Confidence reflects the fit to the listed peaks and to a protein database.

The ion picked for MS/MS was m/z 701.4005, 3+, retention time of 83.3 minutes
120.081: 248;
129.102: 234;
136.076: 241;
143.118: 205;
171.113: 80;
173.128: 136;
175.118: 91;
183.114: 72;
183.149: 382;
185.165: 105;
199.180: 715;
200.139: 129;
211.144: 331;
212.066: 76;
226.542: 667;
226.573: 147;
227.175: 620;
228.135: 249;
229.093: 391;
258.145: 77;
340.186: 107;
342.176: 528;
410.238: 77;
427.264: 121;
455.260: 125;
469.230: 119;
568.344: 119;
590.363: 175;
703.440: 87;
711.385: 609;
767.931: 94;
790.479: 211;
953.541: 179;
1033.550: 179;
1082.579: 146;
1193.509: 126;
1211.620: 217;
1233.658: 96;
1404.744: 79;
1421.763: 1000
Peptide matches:
#1 ILINNIPIEEYSLSSLRK (high)
Elemental formula: C95H160N24O29
Monoisotopic mass: 2101.1783 Da
Intensity explained: 74%
Backbone bonds with an ion: 9 of 17
Source protein: ABC-type multidrug transport system, ATPase and permease component (Ferpe_1072, H9UCD5)
Stretches of unproven order: I3-N5, P7-I8, S14-K18
Fragment matches:
y1-18: 129.102
Imm-Y: 136.076
int. IP-28: 183.149
a2: 199.180
y3-17(2+): 200.139
int. IP: 211.144
b2: 227.175
int. IN: 228.135
int. NN: 229.093
int. PIE: 340.186
int. INN: 342.176
int. LINN: 455.260
int. PIEE: 469.230
b5: 568.344
y5: 590.363
y6: 703.440
y12(2+): 711.385
y13(2+): 767.931
y7: 790.479
y8: 953.541
y9: 1082.579
y10: 1211.620
y12-17: 1404.744
y12: 1421.763

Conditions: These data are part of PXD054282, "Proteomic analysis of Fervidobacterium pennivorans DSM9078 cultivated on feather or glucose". Sample organism: Fervidobacterium pennivorans DSM 9078. Conditions of this sample: strain: DSM 9078; genome: CP003260. Enzyme: trypsin. For these measurements the instrument was Orbitrap Exploris 480.